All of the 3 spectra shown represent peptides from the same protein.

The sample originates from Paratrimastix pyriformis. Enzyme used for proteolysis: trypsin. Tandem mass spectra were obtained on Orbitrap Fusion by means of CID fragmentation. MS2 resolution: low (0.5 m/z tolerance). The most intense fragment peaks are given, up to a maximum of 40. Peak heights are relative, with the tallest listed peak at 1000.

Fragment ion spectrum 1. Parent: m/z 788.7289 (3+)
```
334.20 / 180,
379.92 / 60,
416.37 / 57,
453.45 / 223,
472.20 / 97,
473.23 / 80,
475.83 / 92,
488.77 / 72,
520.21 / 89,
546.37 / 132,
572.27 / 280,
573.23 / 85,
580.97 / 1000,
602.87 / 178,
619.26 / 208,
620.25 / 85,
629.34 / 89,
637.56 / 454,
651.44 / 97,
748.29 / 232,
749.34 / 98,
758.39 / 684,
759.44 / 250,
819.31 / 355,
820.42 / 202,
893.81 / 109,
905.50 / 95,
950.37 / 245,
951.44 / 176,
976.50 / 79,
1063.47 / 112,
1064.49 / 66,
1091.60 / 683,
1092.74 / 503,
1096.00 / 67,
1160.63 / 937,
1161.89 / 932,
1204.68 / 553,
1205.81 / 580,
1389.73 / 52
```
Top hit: [TMT6plex]-SVGVGEFADLPLMAEFC[Carbamidomethyl]HR (almost certain, 99%)
Identified fragments: 472.20: y3, 619.26: y4, 748.29: y5, 819.31: y6, 950.37: y7, 475.83: y7^2, 1063.47: y8, 1160.63: y9, 580.97: y9^2, 637.56: y10^2, 416.37: b2, 629.34: b5, 758.39: b6, 379.92: b6^2, 905.50: b7, 453.45: b7^2, 976.50: b8, 488.77: b8^2, 1091.60: b9, 546.37: b9^2, 1204.68: b10, 602.87: b10^2, 651.44: b11^2, 1096.00: b18^2, 620.25: y4 isotope, 749.34: y5 isotope, 759.44: b6 isotope, 820.42: y6 isotope, 951.44: y7 isotope, 1064.49: y8 isotope, 1092.74: b9 isotope

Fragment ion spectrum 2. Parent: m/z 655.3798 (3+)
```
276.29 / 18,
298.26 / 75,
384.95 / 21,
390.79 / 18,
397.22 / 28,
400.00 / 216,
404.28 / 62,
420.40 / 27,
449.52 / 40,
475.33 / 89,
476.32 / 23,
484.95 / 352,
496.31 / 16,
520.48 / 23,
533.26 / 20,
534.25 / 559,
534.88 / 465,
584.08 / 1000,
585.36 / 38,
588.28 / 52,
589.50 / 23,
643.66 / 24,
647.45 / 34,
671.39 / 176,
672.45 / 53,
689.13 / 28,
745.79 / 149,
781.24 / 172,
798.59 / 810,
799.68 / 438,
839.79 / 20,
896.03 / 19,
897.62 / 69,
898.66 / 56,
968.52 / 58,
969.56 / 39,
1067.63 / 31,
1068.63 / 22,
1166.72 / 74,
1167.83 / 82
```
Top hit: [TMT6plex]-C[Carbamidomethyl]APLPAEVVPLIAQTR (almost certain, 99%)
Identified fragments: 276.29: y2, 404.28: y3, 475.33: y4, 588.28: y5, 798.59: y7, 400.00: y7^2, 897.62: y8, 449.52: y8^2, 647.45: y12^2, 671.39: b4, 968.52: b7, 484.95: b7^2, 1067.63: b8, 534.25: b8^2, 1166.72: b9, 584.08: b9^2, 689.13: b11^2, 745.79: b12^2, 781.24: b13^2, 476.32: y4 isotope, 672.45: b4 isotope, 799.68: y7 isotope, 969.56: b7 isotope, 1068.63: b8 isotope

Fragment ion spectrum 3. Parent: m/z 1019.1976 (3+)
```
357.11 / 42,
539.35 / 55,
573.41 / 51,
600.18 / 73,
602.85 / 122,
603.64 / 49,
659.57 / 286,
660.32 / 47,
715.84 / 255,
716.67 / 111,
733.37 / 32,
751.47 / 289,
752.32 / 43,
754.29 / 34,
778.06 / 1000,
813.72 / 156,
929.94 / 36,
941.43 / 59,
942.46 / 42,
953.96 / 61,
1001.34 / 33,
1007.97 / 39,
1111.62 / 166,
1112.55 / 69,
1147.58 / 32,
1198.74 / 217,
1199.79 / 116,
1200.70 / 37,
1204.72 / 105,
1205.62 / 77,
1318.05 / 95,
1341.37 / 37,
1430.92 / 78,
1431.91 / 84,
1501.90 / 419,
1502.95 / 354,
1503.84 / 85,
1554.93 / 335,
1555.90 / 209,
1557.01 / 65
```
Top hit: [TMT6plex]-MLVC[Carbamidomethyl]GEDLGLLAPC[Carbamidomethyl]VSPIM[Oxidation]SQYK[TMT6plex] (almost certain, 99%)
Identified fragments: 539.35: y2, 1111.62: y7, 1198.74: y8, 600.18: y8^2, 1554.93: y11, 778.06: y11^2, 813.72: y12^2, 573.41: b3, 733.37: b4, 1147.58: b8, 1204.72: b9, 602.85: b9^2, 659.57: b10^2, 1430.92: b11, 715.84: b11^2, 1501.90: b12, 751.47: b12^2, 1112.55: y7 isotope, 1199.79: y8 isotope, 1205.62: b9 isotope, 1431.91: b11 isotope, 1502.95: b12 isotope, 1555.90: y11 isotope

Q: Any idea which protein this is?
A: 4-alpha-glucanotransferase (PAPYR_1866, A0ABQ8UTR8).

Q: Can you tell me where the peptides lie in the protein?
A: SVGVGEFADLPLMAEFCHR (345-363), CAPLPAEVVPLIAQTR (408-423), MLVCGEDLGLLAPCVSPIMSQYK (826-848).

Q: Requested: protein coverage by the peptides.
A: Coverage 6% (58/1027 residues).